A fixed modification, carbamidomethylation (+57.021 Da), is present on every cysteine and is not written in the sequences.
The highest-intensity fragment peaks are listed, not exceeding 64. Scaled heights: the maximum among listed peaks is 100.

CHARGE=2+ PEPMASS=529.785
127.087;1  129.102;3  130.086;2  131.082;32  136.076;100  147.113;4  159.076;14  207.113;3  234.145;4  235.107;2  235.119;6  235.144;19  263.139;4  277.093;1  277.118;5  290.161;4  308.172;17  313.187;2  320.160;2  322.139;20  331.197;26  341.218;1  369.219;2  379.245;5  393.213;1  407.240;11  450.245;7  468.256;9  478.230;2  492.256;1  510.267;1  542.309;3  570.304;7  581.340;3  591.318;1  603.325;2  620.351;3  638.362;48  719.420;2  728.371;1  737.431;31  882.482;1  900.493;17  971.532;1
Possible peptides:
  SAYVGIHPSK: 99%
Modified residues: none
Calculated monoisotopic mass: 1057.5556 Da
Intensity explained: 92%
Cleavages seen: 9 of 9
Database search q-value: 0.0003
Species: Trichoplusia ni
Cleavage: one end was not made by the enzyme
Peak identities: 147.11 (y1), 234.15 (y2), 331.20 (y3), 468.26 (y4), 581.34 (y5), 638.36 (y6), 737.43 (y7), 369.22 (y7²⁺), 900.49 (y8), 971.53 (y9), 159.08 (b2), 322.14 (b3), 478.23 (b5), 591.32 (b6), 728.37 (b7), 129.10 (y1-H2O), 130.09 (y1-NH3), 313.19 (y3-H2O), 450.25 (y4-H2O), 620.35 (y6-H2O), 719.42 (y7-H2O), 882.48 (y8-H2O), 131.08 (a2), 207.11 (AY-CO internal), 235.11 (AY internal), 235.12 (HP internal), 235.14 (YV-CO internal), 263.14 (YV internal), 308.17 (GIH internal), 320.16 (YVG internal), 407.24 (VGIH internal), 136.08 (Y immonium)

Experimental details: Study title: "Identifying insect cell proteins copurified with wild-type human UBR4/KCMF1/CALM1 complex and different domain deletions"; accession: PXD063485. In terms of species, the sample is from Trichoplusia ni. Sample details: strain: High Five cells; material: purified recombinant human UBR4/KCMF1/CALM1 complex with copurified insect proteins; extract: HisTrap affinity and size-exclusion purification. Protein digestion was performed with trypsin. Fragmentation was carried out by HCD, with Orbitrap Exploris 480 as the instrument.